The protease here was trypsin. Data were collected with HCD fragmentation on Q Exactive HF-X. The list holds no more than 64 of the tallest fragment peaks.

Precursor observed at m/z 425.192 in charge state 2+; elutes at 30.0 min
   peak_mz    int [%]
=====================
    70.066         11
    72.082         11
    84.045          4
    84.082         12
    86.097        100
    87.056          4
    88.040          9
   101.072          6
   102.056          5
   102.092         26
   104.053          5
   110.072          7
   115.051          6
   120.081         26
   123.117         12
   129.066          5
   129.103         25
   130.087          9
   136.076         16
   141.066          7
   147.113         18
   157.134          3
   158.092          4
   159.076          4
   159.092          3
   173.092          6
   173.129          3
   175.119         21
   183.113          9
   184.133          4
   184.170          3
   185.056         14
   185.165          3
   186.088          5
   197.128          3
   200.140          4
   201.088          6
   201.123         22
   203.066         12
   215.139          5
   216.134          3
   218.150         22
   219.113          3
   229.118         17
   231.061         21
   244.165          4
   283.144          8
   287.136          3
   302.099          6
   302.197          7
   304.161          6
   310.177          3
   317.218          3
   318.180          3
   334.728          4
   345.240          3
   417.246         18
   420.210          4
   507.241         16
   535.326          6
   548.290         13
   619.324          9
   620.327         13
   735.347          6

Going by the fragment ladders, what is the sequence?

The neutral mass calculated from the precursor m/z 425.192 and charge 2+ is 848.369 Da.

y series read C-terminus first; origin at water plus a proton (19.018):
y1 175.119: +156.101 = R
y2 304.161: +129.042 = E
y3 417.246: +113.085 = L/I
y4 548.290: +131.044 = M
y5 619.324: +71.034 = A
What is left from the last y ion to MH+: 230.05 = possibly D + D

From a start of one proton (1.007), the b ions read from the N-terminal end:
b2 231.061: +230.054 = possibly D + D
b3 302.099: +71.038 = A

The steps fix (230.054 Da)AMLER, where a mass stands for residues that they leave open. L = Leu or Ile.

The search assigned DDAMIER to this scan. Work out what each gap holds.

The gap of 230.054 is DD, calculated 230.054.
Total: 848.370 Da calculated, 848.369 Da from the precursor.

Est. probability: 99%
Explained peaks: imm. L/I 86.097; y1 175.119; b2 231.061; y3 417.246; y4 548.290; a2 203.066; y5 619.324; a1 88.040; y2 304.161; b3 302.099; imm. M 104.053; imm. E 102.056; imm. E-H2O 84.045; y1-NH3 158.092; y2-NH3 287.136